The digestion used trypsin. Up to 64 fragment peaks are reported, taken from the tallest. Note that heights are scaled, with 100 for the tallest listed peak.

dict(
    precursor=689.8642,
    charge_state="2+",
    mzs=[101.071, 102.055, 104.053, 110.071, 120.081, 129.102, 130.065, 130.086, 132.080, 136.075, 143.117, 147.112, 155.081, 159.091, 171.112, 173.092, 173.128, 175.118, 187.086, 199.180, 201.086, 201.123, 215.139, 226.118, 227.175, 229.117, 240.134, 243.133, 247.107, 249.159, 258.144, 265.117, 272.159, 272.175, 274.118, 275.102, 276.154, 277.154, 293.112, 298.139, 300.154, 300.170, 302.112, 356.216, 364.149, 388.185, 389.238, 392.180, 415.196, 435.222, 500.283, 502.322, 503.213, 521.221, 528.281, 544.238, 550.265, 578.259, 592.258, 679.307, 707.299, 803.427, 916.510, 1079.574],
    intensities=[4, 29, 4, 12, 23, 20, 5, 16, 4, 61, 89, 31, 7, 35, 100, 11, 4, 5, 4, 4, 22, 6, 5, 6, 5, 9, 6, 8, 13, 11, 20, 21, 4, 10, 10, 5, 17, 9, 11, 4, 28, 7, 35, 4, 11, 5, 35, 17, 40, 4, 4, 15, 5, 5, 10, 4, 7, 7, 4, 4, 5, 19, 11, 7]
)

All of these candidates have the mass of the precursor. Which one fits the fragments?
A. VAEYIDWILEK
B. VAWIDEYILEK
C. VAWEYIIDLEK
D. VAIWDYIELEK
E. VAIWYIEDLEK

VAEYIDWILEK, choice A. b and y ion matches: 9 for A, 5 for B, 4 for C, 4 for D and 4 for E.

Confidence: firm, 99%
Fragment matches: y(1) = 147.112, y(2) = 276.154, y(3) = 389.238, y(4) = 502.322, y(6) = 803.427, y(7) = 916.510, y(8) = 1079.574, b(2) = 171.112, b(3) = 300.154, y(1)-H2O = 129.102, y(1)-NH3 = 130.086, y(2)-H2O = 258.144, a(2) = 143.117, a(3) = 272.159, internal AE-CO = 173.092, internal IL-CO = 199.180, internal AE = 201.086, internal ID-CO = 201.123, internal LE-CO = 215.139, internal IL = 227.175, internal ID = 229.117, internal LE = 243.133, internal YI-CO = 249.159, internal EY-CO = 265.117, internal WI-CO = 272.175, internal DW-CO = 274.118, internal EY-H2O = 275.102, internal YI = 277.154, internal EY = 293.112, internal WI = 300.170, internal DW = 302.112, internal ILE = 356.216, internal AEY = 364.149, internal YID = 392.180, internal IDW = 415.196, internal EYID = 521.221, internal IDWI = 528.281, internal YIDW = 578.259, imm(E) = 102.055, imm(Y) = 136.075, imm(W) = 159.091